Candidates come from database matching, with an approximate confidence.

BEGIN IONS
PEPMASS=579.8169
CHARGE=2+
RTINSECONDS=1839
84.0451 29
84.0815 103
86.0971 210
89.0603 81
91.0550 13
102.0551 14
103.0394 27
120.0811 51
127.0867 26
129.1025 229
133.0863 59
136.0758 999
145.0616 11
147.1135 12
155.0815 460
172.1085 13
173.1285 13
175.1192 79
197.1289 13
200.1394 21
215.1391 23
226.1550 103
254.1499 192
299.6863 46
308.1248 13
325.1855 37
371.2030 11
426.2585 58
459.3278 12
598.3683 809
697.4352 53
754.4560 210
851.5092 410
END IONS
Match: SGYPGVPLNVR [confident, 99%]
Mods: none; Formula: C52H83N15O15; Theoretical neutral mass: 1157.6193 Da; Backbone bonds with an ion: 6 of 10
Assignments: 136.0758 (imm Y) | 598.3683 (y5+) | 155.0815 (int(PG)) | 851.5092 (y8+) | 86.0971 (imm L/I) | 754.4560 (y7+) | 254.1499 (int(PGV)) | 175.1192 (y1+) | 426.2585 (y8++) | 697.4352 (y6+) | 299.6863 (y5++) | 325.1855 (int(PLN)) | 127.0867 (int(PG-CO)) | 197.1289 (int(VP)) | 308.1248 (b3+) | 145.0616 (b2+) | 371.2030 (y3-NH3+)

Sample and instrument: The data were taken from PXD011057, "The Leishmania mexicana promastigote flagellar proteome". The sample was prepared from Leishmania mexicana MHOM/GT/2001/U1103. Calcium shock and shearing, sucrose gradient centrifugation, 1% octylglucoside soluble/insoluble split; SDS-PAGE lanes cut into eight gel slices, TCEP/iodoacetamide, PNGase F deglycosylation, trypsin digestion, C18 desalting; Ultimate 3000 RSLCnano coupled to Q Exactive Orbitrap. Experimental condition: run type: fraction series; time: promastigote stage; material: deflagellated cell bodies; extract: detergent-soluble (1% octylglucoside supernatant); fraction: gel slice 3. Digest: trypsin. Recorded on Q Exactive.